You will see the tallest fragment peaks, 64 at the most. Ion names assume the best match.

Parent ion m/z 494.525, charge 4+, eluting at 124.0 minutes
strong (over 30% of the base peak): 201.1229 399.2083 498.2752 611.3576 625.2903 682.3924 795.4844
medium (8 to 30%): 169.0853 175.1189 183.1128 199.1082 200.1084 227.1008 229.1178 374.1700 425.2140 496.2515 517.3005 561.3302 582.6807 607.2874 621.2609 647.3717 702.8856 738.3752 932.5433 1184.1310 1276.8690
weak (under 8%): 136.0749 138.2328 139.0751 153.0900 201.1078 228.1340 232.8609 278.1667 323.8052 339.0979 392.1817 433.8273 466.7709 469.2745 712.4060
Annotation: 175.12 [y1 +R] | 399.21 [y3 +HS] | 200.11 [y3²⁺] | 498.28 [y4 +V] | 611.36 [y5 +L] | 682.39 [y6 +A] | 228.13 [y6³⁺] | 795.48 [y7 +L] | 932.54 [y8 +H] | 466.77 [y8²⁺] | 517.30 [y9²⁺ +T] | 647.37 [y11²⁺ +FL] | 229.12 [b2 +DL] | 702.89 [y12-H2O²⁺] | 201.12 [a2] | 199.11 [internal PE-CO] | 227.10 [internal PE] | 374.17 [internal PEF]
Possible identities:
1. DLINPEFLTHLALVHSR (0.99)
Elemental formula: C90H143N25O25 | Backbone bonds with an ion: 10 of 16 | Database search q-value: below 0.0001 | Species: Mytilus edulis | Neutral mass: 1974.071 Da | Order taken from the database: D1-L2, I3-E6, F7-L8, H15-S16

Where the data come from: Source species: Mytilus edulis. Experimental condition: material: digestive gland mitochondria; extract: phosphoprotein enrichment; treatment: normoxic control. Enzymatic digestion was performed using trypsin. Acquired on Q Exactive.